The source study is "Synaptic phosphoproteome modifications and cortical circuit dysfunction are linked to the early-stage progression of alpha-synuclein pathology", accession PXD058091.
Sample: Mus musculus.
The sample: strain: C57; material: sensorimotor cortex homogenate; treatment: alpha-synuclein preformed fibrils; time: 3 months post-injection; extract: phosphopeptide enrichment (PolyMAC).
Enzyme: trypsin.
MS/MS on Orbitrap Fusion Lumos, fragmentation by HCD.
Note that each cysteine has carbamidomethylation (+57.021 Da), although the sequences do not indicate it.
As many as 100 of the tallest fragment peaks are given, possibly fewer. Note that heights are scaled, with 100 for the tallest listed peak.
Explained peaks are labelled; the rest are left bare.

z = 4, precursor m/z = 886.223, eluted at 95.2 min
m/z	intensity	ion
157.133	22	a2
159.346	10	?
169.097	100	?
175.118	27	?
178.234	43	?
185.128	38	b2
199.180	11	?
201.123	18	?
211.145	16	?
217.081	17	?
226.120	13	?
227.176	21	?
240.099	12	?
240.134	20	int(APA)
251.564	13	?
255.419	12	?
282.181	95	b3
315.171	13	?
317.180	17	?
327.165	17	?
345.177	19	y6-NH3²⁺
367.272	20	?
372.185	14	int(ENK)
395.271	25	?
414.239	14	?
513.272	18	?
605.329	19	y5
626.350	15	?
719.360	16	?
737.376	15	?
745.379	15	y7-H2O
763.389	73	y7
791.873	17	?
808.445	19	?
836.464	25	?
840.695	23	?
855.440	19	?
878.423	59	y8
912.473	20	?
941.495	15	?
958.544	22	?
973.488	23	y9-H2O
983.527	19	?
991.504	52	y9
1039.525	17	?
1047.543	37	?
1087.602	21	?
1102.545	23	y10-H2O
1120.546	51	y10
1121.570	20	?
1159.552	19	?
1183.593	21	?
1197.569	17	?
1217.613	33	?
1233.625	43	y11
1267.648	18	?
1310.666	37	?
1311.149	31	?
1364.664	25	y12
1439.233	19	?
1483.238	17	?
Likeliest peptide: IAPALISSGISVVEQEKLDNLMLELDGTENKSK
Probability: 90%
Alternatives: none
Calculated monoisotopic mass: 3540.8597 Da; Backbone bonds with an ion: 9 of 32; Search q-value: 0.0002; Protein's organism: Mus musculus; Order not fixed by the main ion series: I1-A2, A4-L21, G27-T28, E29-K33